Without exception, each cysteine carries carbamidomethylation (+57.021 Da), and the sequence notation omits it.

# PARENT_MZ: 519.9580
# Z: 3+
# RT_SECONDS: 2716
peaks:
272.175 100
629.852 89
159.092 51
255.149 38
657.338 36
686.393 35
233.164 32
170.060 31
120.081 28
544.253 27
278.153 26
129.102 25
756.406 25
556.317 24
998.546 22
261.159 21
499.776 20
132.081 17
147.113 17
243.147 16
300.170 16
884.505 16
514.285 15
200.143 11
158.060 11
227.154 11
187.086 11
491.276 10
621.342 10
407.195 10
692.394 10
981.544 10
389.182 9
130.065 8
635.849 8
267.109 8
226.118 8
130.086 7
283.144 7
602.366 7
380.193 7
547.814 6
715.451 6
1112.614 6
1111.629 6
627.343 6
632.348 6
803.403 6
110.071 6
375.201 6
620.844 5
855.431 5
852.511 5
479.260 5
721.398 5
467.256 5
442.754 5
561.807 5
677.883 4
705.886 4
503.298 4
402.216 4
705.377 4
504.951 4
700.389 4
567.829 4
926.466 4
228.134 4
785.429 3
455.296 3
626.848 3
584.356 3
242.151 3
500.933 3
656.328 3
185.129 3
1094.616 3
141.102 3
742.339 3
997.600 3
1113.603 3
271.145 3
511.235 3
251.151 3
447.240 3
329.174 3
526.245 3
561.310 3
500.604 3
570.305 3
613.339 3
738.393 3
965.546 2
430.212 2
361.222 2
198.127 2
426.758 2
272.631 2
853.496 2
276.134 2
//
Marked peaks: 110.071 = imm(H); 120.081 = imm(F); 129.102 = y1-H2O; 130.086 = y1-NH3; 147.113 = y1; 159.092 = imm(W); 228.134 = internal LN; 233.164 = internal IF-CO; 243.147 = internal NK; 251.151 = internal LH; 261.159 = internal IF; 267.109 = internal HE; 272.175 = a2; 272.631 = y4²⁺; 278.153 = y2; 300.170 = b2; 329.174 = y5²⁺; 375.201 = internal FLN; 380.193 = internal LHE; 389.182 = y3-H2O; 407.195 = y3; 442.754 = y7²⁺; 447.240 = b3; 455.296 = internal LNKV; 479.260 = internal VLHE; 499.776 = y8²⁺; 503.298 = internal FLNK; 511.235 = internal LHEM; 514.285 = parent-NH3³⁺; 526.245 = y4-H2O; 544.253 = y4; 556.317 = y9²⁺; 567.829 = b9-NH3²⁺; 620.844 = y10-H2O²⁺; 621.342 = y10-NH3²⁺; 629.852 = y10²⁺; 632.348 = b10-NH3²⁺; 657.338 = y5; 677.883 = y11-NH3²⁺; 686.393 = y11²⁺; 738.393 = y6-H2O; 756.406 = y6; 785.429 = b6-NH3; 884.505 = y7; 998.546 = y8; 1111.629 = y9
Peptide matches: {"WIFLNKVLHEMK": 0.99}
PTMs: none
Formula: C75H116N18O16S
Monoisotopic mass: 1556.8537 Da
Precursor mass error: -1.0 ppm
Bonds covered: 11 of 11
Measured neutral mass: 1556.852 Da
Order not fixed by the main ion series: none

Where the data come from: Sample conditions: run type: standard. Precursor fragmentation: HCD. The peptides are synthetic standards.